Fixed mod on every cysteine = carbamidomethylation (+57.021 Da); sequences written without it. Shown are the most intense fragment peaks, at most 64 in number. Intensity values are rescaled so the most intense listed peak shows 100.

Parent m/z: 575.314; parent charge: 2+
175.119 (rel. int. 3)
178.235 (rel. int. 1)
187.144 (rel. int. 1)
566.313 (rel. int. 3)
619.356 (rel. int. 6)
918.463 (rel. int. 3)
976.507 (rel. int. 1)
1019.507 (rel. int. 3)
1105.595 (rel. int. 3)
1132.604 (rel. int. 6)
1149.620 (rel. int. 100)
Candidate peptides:
#1 LTCRPIFSR, 90%
Mods: only the fixed ones | Monoisotopic mass: 1148.6124 Da | Explained intensity: 92% | Bonds covered: 2 of 8
Annotated peaks: 175.12 (y1); 619.36 (y5); 918.46 (y7-NH3); 1019.51 (y8-NH3); 187.14 (a2); 566.31 (precursor-H2O++); 1149.62 (precursor)

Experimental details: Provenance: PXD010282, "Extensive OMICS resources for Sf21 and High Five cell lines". Species in the dataset: Spodoptera frugiperda and Trichoplusia ni. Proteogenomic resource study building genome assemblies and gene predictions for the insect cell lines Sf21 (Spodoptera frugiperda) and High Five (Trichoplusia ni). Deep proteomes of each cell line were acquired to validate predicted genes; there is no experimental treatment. Proteins were subjected to digestion with trypsin. Fragment m/z values are singly charged equivalents where a charge could be assigned, and as recorded otherwise.